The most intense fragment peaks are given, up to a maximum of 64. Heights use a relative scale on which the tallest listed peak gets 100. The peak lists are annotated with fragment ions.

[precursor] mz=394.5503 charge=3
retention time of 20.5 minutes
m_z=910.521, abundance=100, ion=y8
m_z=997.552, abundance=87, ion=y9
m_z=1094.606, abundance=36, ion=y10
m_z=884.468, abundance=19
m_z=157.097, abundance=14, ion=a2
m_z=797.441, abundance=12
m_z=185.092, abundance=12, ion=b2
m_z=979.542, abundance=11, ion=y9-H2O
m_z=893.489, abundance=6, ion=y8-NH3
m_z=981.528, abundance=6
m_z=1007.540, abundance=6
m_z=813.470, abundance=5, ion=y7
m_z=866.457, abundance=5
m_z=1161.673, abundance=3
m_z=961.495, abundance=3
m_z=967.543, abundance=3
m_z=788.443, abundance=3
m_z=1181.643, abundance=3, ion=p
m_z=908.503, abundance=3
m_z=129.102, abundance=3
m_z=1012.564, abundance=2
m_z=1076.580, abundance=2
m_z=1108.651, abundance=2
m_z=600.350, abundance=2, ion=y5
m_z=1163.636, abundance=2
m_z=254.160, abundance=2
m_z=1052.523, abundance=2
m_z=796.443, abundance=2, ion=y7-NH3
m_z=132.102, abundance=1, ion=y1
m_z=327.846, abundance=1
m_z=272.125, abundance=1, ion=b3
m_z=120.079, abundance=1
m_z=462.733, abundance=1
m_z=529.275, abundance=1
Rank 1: SPSPGRSPQRL
P(correct): 0.99
Calculated monoisotopic mass: 1180.6313 Da
Matched intensity: 77%
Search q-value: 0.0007
Protein: Protein ELYS (AHCTF1, Q8WYP5)
Taxon: Homo sapiens
Order not shown by the fragments: G5-R6, S7-R10

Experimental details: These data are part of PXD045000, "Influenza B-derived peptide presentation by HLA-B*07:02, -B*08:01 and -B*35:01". Species sampled: Homo sapiens. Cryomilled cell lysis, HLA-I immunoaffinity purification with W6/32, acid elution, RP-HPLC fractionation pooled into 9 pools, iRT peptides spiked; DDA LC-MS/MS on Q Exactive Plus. Digestion enzyme: none used.